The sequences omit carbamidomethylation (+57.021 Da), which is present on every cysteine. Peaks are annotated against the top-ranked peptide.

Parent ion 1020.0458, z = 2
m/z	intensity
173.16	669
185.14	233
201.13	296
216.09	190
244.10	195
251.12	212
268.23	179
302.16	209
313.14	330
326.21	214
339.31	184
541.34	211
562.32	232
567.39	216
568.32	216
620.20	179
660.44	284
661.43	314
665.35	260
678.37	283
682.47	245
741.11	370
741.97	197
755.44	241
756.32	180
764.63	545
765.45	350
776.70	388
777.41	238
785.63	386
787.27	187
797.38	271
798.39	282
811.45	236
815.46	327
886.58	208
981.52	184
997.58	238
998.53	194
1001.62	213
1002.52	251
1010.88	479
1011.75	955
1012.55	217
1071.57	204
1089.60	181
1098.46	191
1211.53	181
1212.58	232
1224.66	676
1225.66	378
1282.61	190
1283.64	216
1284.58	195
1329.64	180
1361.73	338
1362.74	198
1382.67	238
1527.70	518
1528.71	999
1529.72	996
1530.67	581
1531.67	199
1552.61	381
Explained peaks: -
Match: unknown

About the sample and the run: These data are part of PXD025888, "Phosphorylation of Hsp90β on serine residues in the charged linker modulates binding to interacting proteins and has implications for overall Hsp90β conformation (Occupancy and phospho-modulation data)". The sample comes from Homo sapiens. Measured on Orbitrap Fusion. The fragment scans are low resolution (about ±0.5 m/z).